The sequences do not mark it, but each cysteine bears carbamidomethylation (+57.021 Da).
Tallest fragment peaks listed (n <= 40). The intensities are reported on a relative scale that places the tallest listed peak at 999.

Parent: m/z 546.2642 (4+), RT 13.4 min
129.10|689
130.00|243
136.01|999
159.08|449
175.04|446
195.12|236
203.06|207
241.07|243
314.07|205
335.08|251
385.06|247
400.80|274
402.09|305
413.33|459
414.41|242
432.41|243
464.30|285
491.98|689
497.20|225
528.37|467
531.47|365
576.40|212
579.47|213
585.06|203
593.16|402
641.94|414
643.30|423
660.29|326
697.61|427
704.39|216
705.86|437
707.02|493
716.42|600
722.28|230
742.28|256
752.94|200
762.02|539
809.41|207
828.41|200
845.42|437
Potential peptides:
#1 KGAGVDDQENWHEGKENIR (prob. 99%)
Molecular formula: C91H140N30O33; Calculated mass: 2181.0199 Da; Mass error: +3.6 ppm; Intensity explained: 43%; Cleavages seen: 13 of 18
Ion assignments: 175.04 y1 | 402.09 y3 | 531.47 y4 | 716.42 y6 | 845.42 y7 | 491.98 y8^2 | 585.06 y9^2 | 641.94 y10^2 | 129.10 b3^2 | 314.07 b4 | 413.33 b5 | 528.37 b6 | 643.30 b7 | 159.08 imm(W)

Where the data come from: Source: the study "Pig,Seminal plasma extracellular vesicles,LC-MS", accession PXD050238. Source organism: Sus scrofa domesticus. Recorded for this sample: strain: Yorkshire; material: seminal plasma extracellular vesicles; extract: ultracentrifugation-isolated vesicles, urea lysis, FASP trypsin digest. Digestion: trypsin. Instrument: Orbitrap Fusion; fragmentation: HCD. Fragment tolerance: 0.5 m/z.